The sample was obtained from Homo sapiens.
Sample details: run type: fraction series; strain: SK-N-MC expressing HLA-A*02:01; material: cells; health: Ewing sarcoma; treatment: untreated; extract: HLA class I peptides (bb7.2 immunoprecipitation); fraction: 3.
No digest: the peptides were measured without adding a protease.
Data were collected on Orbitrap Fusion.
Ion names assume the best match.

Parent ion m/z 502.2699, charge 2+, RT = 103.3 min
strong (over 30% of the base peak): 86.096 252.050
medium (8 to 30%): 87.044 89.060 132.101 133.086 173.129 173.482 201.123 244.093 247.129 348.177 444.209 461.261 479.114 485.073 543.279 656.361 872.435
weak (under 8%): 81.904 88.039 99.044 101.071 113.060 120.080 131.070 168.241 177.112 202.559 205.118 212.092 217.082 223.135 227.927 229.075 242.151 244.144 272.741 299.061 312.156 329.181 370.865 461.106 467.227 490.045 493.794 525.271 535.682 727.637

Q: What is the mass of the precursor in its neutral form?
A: The m/z less the proton mass (1.00728), all multiplied by 2, is 1002.525 Da.

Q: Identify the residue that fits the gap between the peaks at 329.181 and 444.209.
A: The peaks are 115.028 apart, matching aspartate (D) with residue mass 115.027.

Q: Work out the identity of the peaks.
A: Imm-L/I at 86.096, Imm-D at 88.039, Imm-Q at 101.071, y1 at 132.101, a2 at 173.129, b2 at 201.123, y2 at 247.129, b3-NH3 at 312.156, b3 at 329.181, y3 at 348.177, b4 at 444.209, y4 at 461.261, b5-H2O at 525.271, b5 at 543.279, b6 at 656.361, b8 at 872.435

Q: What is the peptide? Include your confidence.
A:
- SLQDVLTDL	99%

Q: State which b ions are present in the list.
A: b2, b3, b4, b5, b6 and b8.

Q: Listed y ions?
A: y1, y2, y3 and y4.